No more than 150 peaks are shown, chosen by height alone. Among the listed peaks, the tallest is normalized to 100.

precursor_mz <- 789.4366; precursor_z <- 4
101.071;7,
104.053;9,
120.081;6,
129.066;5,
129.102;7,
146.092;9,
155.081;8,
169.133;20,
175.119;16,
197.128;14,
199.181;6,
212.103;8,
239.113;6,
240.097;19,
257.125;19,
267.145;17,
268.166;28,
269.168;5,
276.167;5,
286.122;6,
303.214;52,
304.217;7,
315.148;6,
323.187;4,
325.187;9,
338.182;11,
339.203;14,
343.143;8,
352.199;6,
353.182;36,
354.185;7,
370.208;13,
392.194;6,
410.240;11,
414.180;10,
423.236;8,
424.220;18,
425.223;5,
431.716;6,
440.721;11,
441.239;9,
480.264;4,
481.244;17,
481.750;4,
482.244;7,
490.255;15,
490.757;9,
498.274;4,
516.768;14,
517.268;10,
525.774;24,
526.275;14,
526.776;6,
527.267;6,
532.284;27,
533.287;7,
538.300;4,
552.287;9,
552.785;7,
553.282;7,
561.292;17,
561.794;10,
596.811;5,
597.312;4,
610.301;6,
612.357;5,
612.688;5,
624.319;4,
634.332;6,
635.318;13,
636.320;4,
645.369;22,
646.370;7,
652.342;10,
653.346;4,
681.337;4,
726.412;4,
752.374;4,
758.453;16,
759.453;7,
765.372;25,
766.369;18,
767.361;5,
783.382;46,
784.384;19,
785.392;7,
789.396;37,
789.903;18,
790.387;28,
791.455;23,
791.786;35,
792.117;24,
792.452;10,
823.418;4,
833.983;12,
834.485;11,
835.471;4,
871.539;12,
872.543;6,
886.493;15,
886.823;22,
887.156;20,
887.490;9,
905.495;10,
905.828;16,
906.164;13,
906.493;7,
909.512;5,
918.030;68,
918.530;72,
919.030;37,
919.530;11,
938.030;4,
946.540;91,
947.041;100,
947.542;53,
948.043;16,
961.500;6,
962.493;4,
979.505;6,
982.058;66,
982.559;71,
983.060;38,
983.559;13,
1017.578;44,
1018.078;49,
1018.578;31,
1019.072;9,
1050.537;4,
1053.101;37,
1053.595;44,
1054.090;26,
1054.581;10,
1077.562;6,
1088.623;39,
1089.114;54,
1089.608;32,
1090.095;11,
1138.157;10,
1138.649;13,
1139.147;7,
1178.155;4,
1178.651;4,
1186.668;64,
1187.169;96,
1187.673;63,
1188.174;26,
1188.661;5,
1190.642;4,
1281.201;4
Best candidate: QQLAGPGMPVAAAAGPAPVRENSILLIGGDKR
How sure: almost certain, 99%
PTMs: none
Formula: C137H232N42O41S
Theoretical neutral mass: 3153.7081 Da
Error: +2.9 ppm
Matched intensity: 80%
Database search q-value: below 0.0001
Neutral mass: 3153.717 Da
Residues the ladder does not order: P6-G7, P16-A17, P18-I24, G28-D30
Peak labels:
175.12  y1 +R
303.21  y2 +K
532.28  y5 +GGD
645.37  y6 +I
323.19  y6++
758.45  y7 +L
871.54  y8 +L
833.98  y15++
918.03  y17++ +PA
612.36  y17+++
946.54  y18++ +G
982.06  y19++ +A
1017.58  y20++ +A
1053.10  y21++ +A
1088.62  y22++ +A
1138.16  y23++ +V
1186.67  y24++ +P
791.46  y24+++
886.49  y27+++ +PGM
905.50  y28+++ +G
257.13  b2 +QQ
370.21  b3 +L
652.34  b7
783.38  b8 +M
979.51  b10 +PV
1050.54  b11 +A
909.51  y17-NH3++
938.03  y18-NH3++
1178.16  y24-NH3++
239.11  b2-H2O
240.10  b2-NH3
352.20  b3-H2O
353.18  b3-NH3
423.24  b4-H2O
424.22  b4-NH3
481.24  b5-NH3
634.33  b7-H2O
635.32  b7-NH3
765.37  b8-H2O
961.50  b10-H2O
101.07  a1
129.07  AG internal
155.08  GP internal
169.13  PV-CO internal
197.13  PV internal
212.10  GPG internal
268.17  PVA internal
286.12  PGM internal
339.20  LAGP internal
343.14  GPGM internal
410.24  PVAAA internal
482.24  PGMPV internal
553.28  PGMPVA internal
104.05  M immonium
269.17  PVA internal M+1
304.22  y2 M+1
354.19  b3-NH3 M+1
425.22  b4-NH3 M+1
533.29  y5 M+1
612.69  y17+++ M+1
636.32  b7-NH3 M+1
646.37  y6 M+1
653.35  b7 M+1
759.45  y7 M+1
766.37  b8-H2O M+1
784.38  b8 M+1
785.39  b8 M+2
791.79  y24+++ M+1
792.12  y24+++ M+2
792.45  y24+++ M+3
834.49  y15++ M+1
872.54  y8 M+1
886.82  y27+++ M+1
887.16  y27+++ M+2
887.49  y27+++ M+3
905.83  y28+++ M+1
906.16  y28+++ M+2
906.49  y28+++ M+3
918.53  y17++ M+1
919.03  y17++ M+2
919.53  y17++ M+3
947.04  y18++ M+1
947.54  y18++ M+2
948.04  y18++ M+3
982.56  y19++ M+1
983.06  y19++ M+2
983.56  y19++ M+3
1018.08  y20++ M+1
1018.58  y20++ M+2
1019.07  y20++ M+3
1053.60  y21++ M+1
1054.09  y21++ M+2
1138.65  y23++ M+1
1139.15  y23++ M+2
1178.65  y24-NH3++ M+1
1187.17  y24++ M+1
1187.67  y24++ M+2
1188.17  y24++ M+3

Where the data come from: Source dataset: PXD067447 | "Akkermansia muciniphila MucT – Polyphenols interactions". The sample derives from Akkermansia muciniphila ATCC BAA-835. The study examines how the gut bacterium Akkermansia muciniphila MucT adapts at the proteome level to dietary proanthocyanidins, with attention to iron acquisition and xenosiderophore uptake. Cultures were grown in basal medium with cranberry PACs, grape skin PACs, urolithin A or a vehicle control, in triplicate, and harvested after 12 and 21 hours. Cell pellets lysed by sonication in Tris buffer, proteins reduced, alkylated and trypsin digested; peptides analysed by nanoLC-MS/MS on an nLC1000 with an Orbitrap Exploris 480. Sample details: strain: MucT (ATCC BAA-835); material: cells; medium: basal medium; treatment: vehicle control; time: 21 h. Digestion of the proteins employed trypsin. Fragmentation was carried out by HCD, with Orbitrap Exploris 480 as the instrument.